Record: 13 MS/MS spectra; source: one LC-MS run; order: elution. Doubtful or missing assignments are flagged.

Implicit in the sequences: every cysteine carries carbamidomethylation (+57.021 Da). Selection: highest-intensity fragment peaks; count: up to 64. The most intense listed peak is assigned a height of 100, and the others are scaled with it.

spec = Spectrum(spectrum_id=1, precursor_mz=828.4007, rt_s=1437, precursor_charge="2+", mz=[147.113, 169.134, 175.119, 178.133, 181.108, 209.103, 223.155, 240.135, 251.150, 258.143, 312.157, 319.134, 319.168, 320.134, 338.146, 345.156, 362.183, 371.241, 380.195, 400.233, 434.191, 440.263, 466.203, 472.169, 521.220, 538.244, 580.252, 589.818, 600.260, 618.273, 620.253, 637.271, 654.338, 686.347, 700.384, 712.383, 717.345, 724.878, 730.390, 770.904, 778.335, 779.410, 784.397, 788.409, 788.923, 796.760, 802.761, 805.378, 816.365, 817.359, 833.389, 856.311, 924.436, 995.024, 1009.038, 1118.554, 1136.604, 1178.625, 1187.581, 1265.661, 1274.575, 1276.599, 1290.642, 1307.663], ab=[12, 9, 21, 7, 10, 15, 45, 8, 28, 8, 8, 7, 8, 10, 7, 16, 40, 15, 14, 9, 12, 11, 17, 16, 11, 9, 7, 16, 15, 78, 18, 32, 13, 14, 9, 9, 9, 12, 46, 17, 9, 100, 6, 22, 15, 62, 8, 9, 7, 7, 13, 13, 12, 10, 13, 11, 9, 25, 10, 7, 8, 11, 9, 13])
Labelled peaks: 175.119 is y1 +R | 371.241 is y3 +PV | 538.244 is y4 +S(+79.97) | 1276.599 is y11 | 251.150 is b2 +HI | 380.195 is b3 +E | 1118.554 is b10 | 440.263 is y4-H3PO4 | 521.220 is y4-NH3 | 1178.625 is y11-H3PO4 | 589.818 is y11-H3PO4++ | 1307.663 is y12-H3PO4 | 654.338 is y12-H3PO4++ | 362.183 is b3-H2O | 1187.581 is b11-H3PO4 | 223.155 is a2 | 779.410 is p-H3PO4++
First choice: HIEPELAGRDS(+79.97)PVR
Match probability: 90%
Chemical formula: C67H111N22O25P
Monoisotopic mass: 1654.7828 Da

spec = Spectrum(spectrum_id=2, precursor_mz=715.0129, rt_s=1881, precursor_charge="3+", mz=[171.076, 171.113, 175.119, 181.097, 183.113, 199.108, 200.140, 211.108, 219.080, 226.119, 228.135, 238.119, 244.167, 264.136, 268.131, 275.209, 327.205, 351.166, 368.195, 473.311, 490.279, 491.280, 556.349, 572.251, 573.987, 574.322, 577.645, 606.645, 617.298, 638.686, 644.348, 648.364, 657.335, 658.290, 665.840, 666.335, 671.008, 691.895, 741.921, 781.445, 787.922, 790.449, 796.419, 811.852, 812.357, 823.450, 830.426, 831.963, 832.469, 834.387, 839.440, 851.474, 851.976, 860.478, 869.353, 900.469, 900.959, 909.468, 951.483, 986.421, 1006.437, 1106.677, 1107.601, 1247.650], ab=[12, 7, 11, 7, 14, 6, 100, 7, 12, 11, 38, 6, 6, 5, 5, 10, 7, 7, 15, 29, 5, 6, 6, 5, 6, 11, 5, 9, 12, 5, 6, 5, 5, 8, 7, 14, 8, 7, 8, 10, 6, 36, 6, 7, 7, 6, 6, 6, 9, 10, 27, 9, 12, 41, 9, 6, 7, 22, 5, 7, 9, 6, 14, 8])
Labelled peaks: 275.209 is y2 +KK | 473.311 is y4 +PT | 951.483 is y8 | 1107.601 is y9 +R | 839.440 is y15++ | 228.135 is b2 +NL | 556.349 is y5-H3PO4 | 1106.677 is y10-H3PO4 | 644.348 is y11-H2O++ | 741.921 is y14-H3PO4++ | 790.449 is y15-H3PO4++ | 830.426 is y15-H2O++ | 909.468 is y17-H3PO4++ | 211.108 is b2-NH3 | 268.131 is b3-NH3 | 368.195 is b4-H3PO4 | 200.140 is a2 | 171.113 is LG internal | 181.097 is PT-H2O internal | 199.108 is PT internal | 327.205 is PTK internal
First choice: NLGT(+79.97)PTSSTPRPSIT(+79.97)PTKK
Match probability: 90%
Alternatives: NLGT(+79.97)PTSSTPRPS(+79.97)ITPTKK (5%)
Positional isomers that this scan does not fully resolve.
Chemical formula: C85H149N25O35P2
Monoisotopic mass: 2142.0123 Da

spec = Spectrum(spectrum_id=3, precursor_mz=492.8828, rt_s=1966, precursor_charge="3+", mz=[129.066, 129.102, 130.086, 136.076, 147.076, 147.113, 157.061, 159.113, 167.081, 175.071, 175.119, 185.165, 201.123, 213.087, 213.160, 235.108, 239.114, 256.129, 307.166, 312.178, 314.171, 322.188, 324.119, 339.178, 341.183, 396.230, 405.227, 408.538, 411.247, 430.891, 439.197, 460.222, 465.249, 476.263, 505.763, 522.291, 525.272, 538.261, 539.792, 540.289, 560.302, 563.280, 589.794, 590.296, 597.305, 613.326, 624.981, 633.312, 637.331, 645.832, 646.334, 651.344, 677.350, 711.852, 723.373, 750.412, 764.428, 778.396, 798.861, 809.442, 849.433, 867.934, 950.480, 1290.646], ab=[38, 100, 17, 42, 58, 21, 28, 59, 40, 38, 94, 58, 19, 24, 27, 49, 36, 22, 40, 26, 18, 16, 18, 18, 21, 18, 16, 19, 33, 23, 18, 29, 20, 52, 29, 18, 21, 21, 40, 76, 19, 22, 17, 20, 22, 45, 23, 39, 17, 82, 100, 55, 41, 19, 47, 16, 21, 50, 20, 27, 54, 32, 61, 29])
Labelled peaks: 175.119 is y1 +R | 476.263 is y4 +GML | 613.326 is y5 +H | 307.166 is y5++ | 809.442 is y7 +PV | 405.227 is y7++ | 505.763 is y9++ +NS | 563.280 is y10++ +D | 157.061 is b2-H3PO4 | 460.222 is p-H3PO4+++
First choice: SS(+79.97)PDNSPVHGMLR
Match probability: 70%
Alternatives: S(+79.97)SPDNSPVHGMLR (25%)
Positional isomers that this scan does not fully resolve.

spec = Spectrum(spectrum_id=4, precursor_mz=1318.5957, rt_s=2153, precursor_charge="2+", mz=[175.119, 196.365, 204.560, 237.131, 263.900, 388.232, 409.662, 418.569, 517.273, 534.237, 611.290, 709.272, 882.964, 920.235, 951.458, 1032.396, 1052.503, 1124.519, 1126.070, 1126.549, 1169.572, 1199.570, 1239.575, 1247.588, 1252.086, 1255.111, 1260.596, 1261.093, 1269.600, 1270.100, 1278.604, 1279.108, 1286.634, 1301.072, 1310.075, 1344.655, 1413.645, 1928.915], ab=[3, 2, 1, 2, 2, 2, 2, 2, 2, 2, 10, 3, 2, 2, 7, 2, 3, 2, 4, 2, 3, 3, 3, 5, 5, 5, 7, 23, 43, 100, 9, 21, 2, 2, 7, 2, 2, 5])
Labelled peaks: 175.119 is y1 +R | 388.232 is y3 +NV | 517.273 is y4 +E | 951.458 is y8 | 1052.503 is y9 +T | 1199.570 is y10 +F | 709.272 is b6 | 611.290 is b6-H3PO4 | 1269.600 is p-H3PO4++ | 1310.075 is p-NH3++ | 1270.100 is p-H3PO4++ 13C
First choice: NSS(+79.97)PRSPTNSSEIFTPAHEENVR
Match probability: 40%
Alternatives: NSSPRS(+79.97)PTNSSEIFTPAHEENVR (40%); NS(+79.97)SPRSPTNSSEIFTPAHEENVR (10%)
Positional isomers that this scan does not fully resolve.

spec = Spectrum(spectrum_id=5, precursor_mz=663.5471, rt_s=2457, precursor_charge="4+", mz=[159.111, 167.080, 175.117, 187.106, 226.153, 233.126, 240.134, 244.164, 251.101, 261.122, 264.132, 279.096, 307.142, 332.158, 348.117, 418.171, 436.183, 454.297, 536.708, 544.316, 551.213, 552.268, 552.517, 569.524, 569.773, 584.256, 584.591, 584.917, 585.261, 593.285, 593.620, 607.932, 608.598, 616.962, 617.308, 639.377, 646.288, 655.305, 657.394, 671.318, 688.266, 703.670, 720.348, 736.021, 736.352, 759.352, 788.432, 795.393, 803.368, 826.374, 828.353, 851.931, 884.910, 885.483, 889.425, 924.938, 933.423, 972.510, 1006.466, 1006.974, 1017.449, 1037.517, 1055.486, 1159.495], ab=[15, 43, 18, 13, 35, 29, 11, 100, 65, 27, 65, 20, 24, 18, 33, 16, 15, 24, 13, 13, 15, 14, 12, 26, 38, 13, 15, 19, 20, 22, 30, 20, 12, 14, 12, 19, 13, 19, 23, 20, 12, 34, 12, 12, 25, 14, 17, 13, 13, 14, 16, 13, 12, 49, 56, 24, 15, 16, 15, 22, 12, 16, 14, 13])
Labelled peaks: 244.164 is y2 +PK | 454.297 is y4 +PL | 639.377 is y6 +NA | 1037.517 is y10 | 889.425 is y16++ | 593.285 is y16+++ | 924.938 is y17++ +A | 616.962 is y17+++ | 1006.466 is y18++ +Y | 671.318 is y18+++ | 703.670 is y19+++ +P | 736.021 is y20+++ +P | 552.268 is y20++++ | 279.096 is b2 +DY | 226.153 is y2-H2O | 720.348 is y13-NH3++ | 348.117 is b3-H3PO4 | 251.101 is a2 | 332.158 is PYA internal | 552.517 is y20++++ 13C | 593.620 is y16+++ 13C | 736.352 is y20+++ 13C | 1006.974 is y18++ 13C
First choice: DYS(+79.97)PPYAPSHQQYSSSHNAPLPK
Match probability: 80%
Alternatives: DYSPPY(+79.97)APSHQQYSSSHNAPLPK (10%)
Positional isomers that this scan does not fully resolve.
Further peaks fit a co-eluting peptide: GKEDEGEEAASPMLQIQR, 3+, precursor 663.32. Ions: 175.117 is y1 | 544.316 is y4 | 657.394 is y5 | 788.432 is y6 | 885.483 is y7

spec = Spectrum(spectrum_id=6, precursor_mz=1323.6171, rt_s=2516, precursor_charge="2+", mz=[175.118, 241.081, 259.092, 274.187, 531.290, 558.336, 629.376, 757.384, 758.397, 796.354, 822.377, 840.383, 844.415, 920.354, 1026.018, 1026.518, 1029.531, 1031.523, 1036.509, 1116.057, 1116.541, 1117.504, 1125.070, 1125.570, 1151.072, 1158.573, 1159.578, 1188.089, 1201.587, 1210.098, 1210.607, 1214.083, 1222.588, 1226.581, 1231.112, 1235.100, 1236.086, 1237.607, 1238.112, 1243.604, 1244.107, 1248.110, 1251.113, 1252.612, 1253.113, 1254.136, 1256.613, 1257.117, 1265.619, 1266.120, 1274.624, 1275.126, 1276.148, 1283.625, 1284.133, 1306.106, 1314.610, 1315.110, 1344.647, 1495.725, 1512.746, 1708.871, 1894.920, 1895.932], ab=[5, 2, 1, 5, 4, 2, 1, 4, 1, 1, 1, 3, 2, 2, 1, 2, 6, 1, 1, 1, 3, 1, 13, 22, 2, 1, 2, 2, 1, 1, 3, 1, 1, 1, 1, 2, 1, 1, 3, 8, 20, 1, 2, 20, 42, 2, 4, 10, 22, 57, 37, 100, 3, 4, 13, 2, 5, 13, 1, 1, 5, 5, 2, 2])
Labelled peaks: 175.118 is y1 +R | 274.187 is y2 +V | 531.290 is y4 +QE | 757.384 is y6 +PE | 844.415 is y7 +S | 1029.531 is y9 +GK | 1158.573 is y10 +E | 1344.647 is y11 +W | 1512.746 is y13 +PA | 1708.871 is y15 +PV | 1894.920 is y17 +GE | 1026.018 is y18++ +R | 1125.070 is y20++ +PT | 1495.725 is y13-NH3 | 1116.057 is y20-H2O++ | 1116.541 is y20-NH3++ | 1159.578 is y21-H3PO4++ | 1210.098 is y22-H3PO4++ | 840.383 is b8-H3PO4 | 920.354 is b8-H2O | 1036.509 is b10-H3PO4 | 1274.624 is p-H3PO4++ | 1314.610 is p-H2O++ | 1315.110 is p-NH3++ | 1026.518 is y18++ 13C | 1125.570 is y20++ 13C | 1210.607 is y22-H3PO4++ 13C | 1275.126 is p-H3PO4++ 13C | 1895.932 is y17 13C
First choice: ETS(+79.97)PTRGEPVPAWEGKSPEQEVR
Match probability: 90%
Chemical formula: C110H173N32O42P
Monoisotopic mass: 2645.2123 Da

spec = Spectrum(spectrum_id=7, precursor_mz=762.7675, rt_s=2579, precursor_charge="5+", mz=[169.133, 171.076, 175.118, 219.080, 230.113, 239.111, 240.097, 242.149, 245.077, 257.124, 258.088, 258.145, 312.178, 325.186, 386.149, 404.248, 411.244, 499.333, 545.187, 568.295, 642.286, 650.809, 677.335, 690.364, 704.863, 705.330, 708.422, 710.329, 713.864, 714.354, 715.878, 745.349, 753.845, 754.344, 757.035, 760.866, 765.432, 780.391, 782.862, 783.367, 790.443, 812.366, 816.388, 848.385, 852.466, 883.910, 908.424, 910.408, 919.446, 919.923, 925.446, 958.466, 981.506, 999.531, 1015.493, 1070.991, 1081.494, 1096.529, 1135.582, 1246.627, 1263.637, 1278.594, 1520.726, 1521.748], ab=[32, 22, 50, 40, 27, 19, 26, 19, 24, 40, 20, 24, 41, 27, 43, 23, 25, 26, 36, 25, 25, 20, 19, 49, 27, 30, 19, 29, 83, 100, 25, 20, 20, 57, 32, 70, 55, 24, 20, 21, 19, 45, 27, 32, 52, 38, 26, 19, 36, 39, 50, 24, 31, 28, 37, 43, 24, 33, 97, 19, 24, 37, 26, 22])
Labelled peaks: 175.118 is y1 +R | 312.178 is y2 +H | 812.366 is y6 | 925.446 is y7 +L | 1135.582 is y9 +PI | 568.295 is y9++ | 1263.637 is y10 +Q | 1520.726 is y12 +PC | 760.866 is y12++ | 230.113 is b2 +TQ | 1081.494 is b9 | 754.344 is b13++ | 782.862 is b14++ +G | 848.385 is b15++ +M | 883.910 is b16++ +A | 908.424 is y7-NH3 | 1246.627 is y10-NH3 | 816.388 is y13-NH3++ | 745.349 is b13-H2O++ | 910.408 is b17-H2O++ | 325.186 is PVQ internal | 386.149 is QPC internal | 710.329 is PVQQPC internal | 783.367 is b14++ 13C
First choice: TQAEQEKEHPIESGMAAPVQQPCQPILNEQEHR
Match probability: 90%
Chemical formula: C159H253N49O56S2
Monoisotopic mass: 3808.7897 Da

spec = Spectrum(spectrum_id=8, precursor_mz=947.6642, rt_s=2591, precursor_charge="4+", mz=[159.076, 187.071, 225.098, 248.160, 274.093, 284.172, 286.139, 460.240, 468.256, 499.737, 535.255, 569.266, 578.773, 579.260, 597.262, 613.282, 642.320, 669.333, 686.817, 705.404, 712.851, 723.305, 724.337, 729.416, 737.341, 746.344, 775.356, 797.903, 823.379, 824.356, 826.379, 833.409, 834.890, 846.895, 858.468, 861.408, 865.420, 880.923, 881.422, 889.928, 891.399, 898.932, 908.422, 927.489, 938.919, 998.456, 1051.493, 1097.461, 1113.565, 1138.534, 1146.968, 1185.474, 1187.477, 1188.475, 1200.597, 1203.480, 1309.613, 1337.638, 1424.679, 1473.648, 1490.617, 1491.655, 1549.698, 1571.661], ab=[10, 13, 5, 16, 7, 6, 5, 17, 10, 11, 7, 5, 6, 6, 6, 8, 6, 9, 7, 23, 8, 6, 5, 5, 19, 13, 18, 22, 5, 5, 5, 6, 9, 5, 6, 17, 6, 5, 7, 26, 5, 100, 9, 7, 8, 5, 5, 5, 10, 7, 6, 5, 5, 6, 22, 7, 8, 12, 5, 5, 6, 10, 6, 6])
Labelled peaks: 284.172 is y2 +HK | 468.256 is y4 +PS | 642.320 is y6 +SS | 1203.480 is y11 | 1490.617 is y14 +SSL | 861.408 is b9 | 998.456 is b10 +H | 499.737 is b10++ | 535.255 is b11++ +A | 578.773 is b12++ +S | 1571.661 is b15 +S(+79.97)FT | 826.379 is y8-H2O | 1185.474 is y11-H2O | 1051.493 is b11-H2O | 1138.534 is b12-H2O | 613.282 is b13-H3PO4++ | 686.817 is b14-H3PO4++ | 1473.648 is b15-H3PO4 | 737.341 is b15-H3PO4++ | 908.422 is b19-H3PO4++ | 833.409 is a9 | 286.139 is TSP internal
First choice: SRGEGSSSLHASS(+79.97)FTPGTSPTSVSSLDEDSDSSPSHK
Match probability: 55%
Alternatives: SRGEGSSSLHAS(+79.97)SFTPGTSPTSVSSLDEDSDSSPSHK (15%); SRGEGSSSLHASSFTPGTS(+79.97)PTSVSSLDEDSDSSPSHK (10%)
Positional isomers that this scan does not fully resolve.

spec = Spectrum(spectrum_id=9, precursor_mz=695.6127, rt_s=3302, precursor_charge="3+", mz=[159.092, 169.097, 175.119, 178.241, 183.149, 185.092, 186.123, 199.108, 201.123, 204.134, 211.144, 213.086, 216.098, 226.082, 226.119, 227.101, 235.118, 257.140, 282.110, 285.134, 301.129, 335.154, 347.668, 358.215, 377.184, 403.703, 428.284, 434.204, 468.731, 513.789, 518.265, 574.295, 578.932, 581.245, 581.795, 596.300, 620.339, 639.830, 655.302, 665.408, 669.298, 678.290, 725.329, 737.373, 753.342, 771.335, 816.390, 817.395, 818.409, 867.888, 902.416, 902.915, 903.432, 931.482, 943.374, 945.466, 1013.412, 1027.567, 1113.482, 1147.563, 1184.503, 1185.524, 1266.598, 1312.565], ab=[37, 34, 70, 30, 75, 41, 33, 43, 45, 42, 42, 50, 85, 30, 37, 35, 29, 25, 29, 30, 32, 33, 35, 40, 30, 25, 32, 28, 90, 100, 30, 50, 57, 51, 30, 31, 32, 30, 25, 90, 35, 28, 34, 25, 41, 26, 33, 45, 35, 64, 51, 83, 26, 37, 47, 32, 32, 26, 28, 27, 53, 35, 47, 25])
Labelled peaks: 204.134 is y2 +GK | 620.339 is y6 | 945.466 is y9 +STH | 285.134 is b2 +HF | 186.123 is y2-H2O | 257.140 is a2
First choice: HFGS(+79.97)S(+79.97)SETFSTHMTLAGK
Match probability: 10%
Alternatives: HFGS(+79.97)SSET(+79.97)FSTHMTLAGK (10%); HFGS(+79.97)SS(+79.97)ETFSTHMTLAGK (5%); HFGSS(+79.97)S(+79.97)ETFSTHMTLAGK (5%)
Positional isomers that this scan does not fully resolve.

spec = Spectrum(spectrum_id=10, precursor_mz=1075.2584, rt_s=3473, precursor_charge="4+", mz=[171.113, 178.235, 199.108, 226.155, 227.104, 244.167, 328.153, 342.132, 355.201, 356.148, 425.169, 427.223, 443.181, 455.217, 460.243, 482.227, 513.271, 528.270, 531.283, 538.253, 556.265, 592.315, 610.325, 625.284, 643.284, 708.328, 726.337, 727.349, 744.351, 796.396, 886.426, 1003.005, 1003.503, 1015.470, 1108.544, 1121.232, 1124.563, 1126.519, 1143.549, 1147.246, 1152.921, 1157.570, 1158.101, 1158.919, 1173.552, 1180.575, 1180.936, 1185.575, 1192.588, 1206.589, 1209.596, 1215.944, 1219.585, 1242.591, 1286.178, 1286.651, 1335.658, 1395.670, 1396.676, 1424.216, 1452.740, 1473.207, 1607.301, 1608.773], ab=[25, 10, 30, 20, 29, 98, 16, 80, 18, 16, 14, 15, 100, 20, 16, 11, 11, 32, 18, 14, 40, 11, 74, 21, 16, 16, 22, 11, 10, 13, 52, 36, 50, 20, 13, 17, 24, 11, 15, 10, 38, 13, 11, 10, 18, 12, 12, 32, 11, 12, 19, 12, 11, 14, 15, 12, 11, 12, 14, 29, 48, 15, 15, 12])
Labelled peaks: 244.167 is y2 +PK | 460.243 is y4 +SE | 531.283 is y5 +A | 886.426 is y8 +PEE | 1015.470 is y9 +E | 1143.549 is y10 +Q | 1242.591 is y11 +V | 1452.740 is y13 +PI | 1173.552 is y21++ | 1473.207 is y26++ | 1185.575 is y32+++ | 199.108 is b2 +TP | 328.153 is b3 +E | 443.181 is b4 +D | 556.265 is b5 +I | 643.284 is b6 +S | 744.351 is b7 +T | 226.155 is y2-H2O | 355.201 is y3-H2O | 513.271 is y5-H2O | 1126.519 is y10-NH3 | 1124.563 is y21-H3PO4++ | 1424.216 is y26-H3PO4++ | 1607.301 is y29-H2O++ | 425.169 is b4-H2O | 538.253 is b5-H2O | 625.284 is b6-H2O | 726.337 is b7-H2O | 1335.658 is b13-H2O | 171.113 is a2 | 528.270 is a5 | 227.104 is PE internal | 342.132 is PED internal | 356.148 is EPE internal | 455.217 is PEDI internal | 482.227 is PPEGT internal | 610.325 is PPEGTK internal
First choice: TPEDISTPPEGTKPCLQTPVTSERGS(+79.97)PIVQEPEEASEPK
Match probability: 65%
Alternatives: TPEDISTPPEGTKPCLQTPVTS(+79.97)ERGSPIVQEPEEASEPK (15%); TPEDISTPPEGTKPCLQTPVT(+79.97)SERGSPIVQEPEEASEPK (10%)
Positional isomers that this scan does not fully resolve.

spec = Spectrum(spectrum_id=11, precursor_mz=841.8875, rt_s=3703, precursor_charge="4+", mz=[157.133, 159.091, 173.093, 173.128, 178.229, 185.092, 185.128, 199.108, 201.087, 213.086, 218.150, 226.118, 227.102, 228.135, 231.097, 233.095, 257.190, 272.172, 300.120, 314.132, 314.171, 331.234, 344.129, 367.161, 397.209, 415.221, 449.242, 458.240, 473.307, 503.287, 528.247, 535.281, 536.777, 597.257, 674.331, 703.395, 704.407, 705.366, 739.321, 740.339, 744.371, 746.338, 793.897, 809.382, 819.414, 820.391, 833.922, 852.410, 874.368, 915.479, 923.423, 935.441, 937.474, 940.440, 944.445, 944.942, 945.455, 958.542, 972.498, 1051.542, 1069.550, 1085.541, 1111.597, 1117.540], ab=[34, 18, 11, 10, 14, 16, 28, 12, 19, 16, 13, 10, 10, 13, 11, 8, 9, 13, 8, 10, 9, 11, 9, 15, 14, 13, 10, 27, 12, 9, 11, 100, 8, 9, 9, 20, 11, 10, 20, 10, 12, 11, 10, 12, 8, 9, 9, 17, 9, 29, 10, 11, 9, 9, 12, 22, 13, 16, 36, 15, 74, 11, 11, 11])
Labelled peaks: 218.150 is y2 +AK | 331.234 is y3 +L | 473.307 is y5 +AA | 703.395 is y7 +TE | 915.479 is y9 +PD | 458.240 is y9++ | 972.498 is y10 +G | 1069.550 is y11 +P | 535.281 is y11++ | 744.371 is y15++ | 185.128 is b2 +AL | 314.171 is b3 +E | 415.221 is b4 +T | 746.338 is b7 +MAE | 449.242 is y9-H2O++ | 1051.542 is y11-H2O | 397.209 is b4-H2O | 528.247 is b5-H2O | 157.133 is a2 | 173.093 is AE-CO internal | 185.092 is PS internal | 199.108 is TP internal | 201.087 is AE internal | 213.086 is PD internal | 231.097 is ET internal | 233.095 is TM internal | 314.132 is PDT internal | 367.161 is PGPD internal
First choice: ALETMAEQTTDVVHS(+79.97)PSTDTTPGPDTEAALAK
Match probability: 55%
Alternatives: ALETMAEQT(+79.97)TDVVHSPSTDTTPGPDTEAALAK (10%); ALETMAEQTT(+79.97)DVVHSPSTDTTPGPDTEAALAK (10%); ALETMAEQTTDVVHSPS(+79.97)TDTTPGPDTEAALAK (10%)
Positional isomers that this scan does not fully resolve.

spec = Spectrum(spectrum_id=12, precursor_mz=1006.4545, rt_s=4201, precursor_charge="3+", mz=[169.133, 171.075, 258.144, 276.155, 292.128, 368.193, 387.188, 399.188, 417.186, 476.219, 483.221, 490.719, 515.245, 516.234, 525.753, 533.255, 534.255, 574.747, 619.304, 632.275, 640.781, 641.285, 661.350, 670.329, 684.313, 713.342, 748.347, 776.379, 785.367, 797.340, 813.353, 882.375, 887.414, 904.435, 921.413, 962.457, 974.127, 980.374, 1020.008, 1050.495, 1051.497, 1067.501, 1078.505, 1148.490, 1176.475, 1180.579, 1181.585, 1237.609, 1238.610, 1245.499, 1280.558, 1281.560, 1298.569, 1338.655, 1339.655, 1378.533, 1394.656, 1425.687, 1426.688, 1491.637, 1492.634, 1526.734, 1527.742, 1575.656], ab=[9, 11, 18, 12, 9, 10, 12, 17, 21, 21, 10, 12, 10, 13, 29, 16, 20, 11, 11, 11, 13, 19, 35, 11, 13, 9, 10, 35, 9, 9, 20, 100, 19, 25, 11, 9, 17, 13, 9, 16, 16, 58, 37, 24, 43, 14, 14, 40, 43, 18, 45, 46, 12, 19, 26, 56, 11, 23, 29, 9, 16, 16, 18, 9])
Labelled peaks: 276.155 is y2 +EK | 533.255 is y4 +QE | 661.350 is y5 +K | 776.379 is y6 +D | 904.435 is y7 +Q | 1067.501 is y8 +Y | 534.255 is y8++ | 1180.579 is y9 +L | 1237.609 is y10 +G | 619.304 is y10++ | 1338.655 is y11 +T | 1425.687 is y12 +S | 713.342 is y12++ | 1526.734 is y13 +T | 684.313 is b6 | 813.353 is b7 +E | 1176.475 is b10 +S(+79.97)PV | 1378.533 is b12 +SD | 258.144 is y2-H2O | 387.188 is y3-H2O | 515.245 is y4-H2O | 516.234 is y4-NH3 | 887.414 is y7-NH3 | 962.457 is y17-NH3++ | 882.375 is b8-H3PO4 | 1078.505 is b10-H3PO4 | 1245.499 is b11-H2O | 1280.558 is b12-H3PO4 | 640.781 is b12-H3PO4++ | 1575.656 is b14-NH3 | 1298.569 is b23-NH3++ | 292.128 is YQ internal | 399.188 is PVSD internal | 641.285 is b12-H3PO4++ 13C | 1181.585 is y9 13C | 1238.610 is y10 13C | 1281.560 is b12-H3PO4 13C | 1339.655 is y11 13C | 1426.688 is y12 13C | 1527.742 is y13 13C
First choice: (-17.03)-QGFPDRES(+79.97)PVSDLTSTGLYQDKQEEK
Match probability: 99%
Chemical formula: C126H194N33O51P
Monoisotopic mass: 3016.3339 Da

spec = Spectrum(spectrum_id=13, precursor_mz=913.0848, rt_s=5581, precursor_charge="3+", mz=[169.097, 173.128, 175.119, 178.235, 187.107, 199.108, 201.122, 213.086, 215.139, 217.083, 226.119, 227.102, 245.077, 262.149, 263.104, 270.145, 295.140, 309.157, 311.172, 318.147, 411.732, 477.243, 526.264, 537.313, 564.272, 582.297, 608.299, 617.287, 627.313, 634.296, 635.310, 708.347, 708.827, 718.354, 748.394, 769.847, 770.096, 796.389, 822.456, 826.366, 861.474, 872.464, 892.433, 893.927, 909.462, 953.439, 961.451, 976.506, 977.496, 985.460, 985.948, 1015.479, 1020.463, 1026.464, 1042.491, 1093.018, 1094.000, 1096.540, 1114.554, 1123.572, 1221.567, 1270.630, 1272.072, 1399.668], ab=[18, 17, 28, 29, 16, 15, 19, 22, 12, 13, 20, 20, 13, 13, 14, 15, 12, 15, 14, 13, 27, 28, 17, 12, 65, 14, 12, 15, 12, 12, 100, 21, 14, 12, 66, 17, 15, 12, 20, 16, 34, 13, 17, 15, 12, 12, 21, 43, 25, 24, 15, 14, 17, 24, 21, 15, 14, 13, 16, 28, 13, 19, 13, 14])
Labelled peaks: 175.119 is y1 +R | 262.149 is y2 +S | 477.243 is y4 +SQ | 564.272 is y5 +S | 635.310 is y6 +A | 748.394 is y7 +I | 861.474 is y8 +L | 976.506 is y9 +D | 1123.572 is y10 +F | 1270.630 is y11 +F | 1399.668 is y12 +E | 309.157 is y6-H2O++ | 526.264 is b6-H2O | 627.313 is b7-H2O
First choice: AAQSSVTAS(+79.97)PQTEEFFDLIASSQSR
Match probability: 45%
Alternatives: AAQS(+79.97)SVTASPQTEEFFDLIASSQSR (20%); AAQSS(+79.97)VTASPQTEEFFDLIASSQSR (20%)
Positional isomers that this scan does not fully resolve.

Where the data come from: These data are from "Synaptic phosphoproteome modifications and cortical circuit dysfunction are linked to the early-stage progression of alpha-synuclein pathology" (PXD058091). Material from Mus musculus was analysed. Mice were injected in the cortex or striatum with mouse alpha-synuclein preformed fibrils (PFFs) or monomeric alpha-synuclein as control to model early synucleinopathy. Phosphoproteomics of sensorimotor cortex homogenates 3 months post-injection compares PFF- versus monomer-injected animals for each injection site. The sample: strain: C57; material: sensorimotor cortex homogenate; treatment: alpha-synuclein preformed fibrils; time: 3 months post-injection; extract: phosphopeptide enrichment (PolyMAC). Enzyme: trypsin. Acquisition details: instrument Orbitrap Fusion Lumos, fragmentation HCD.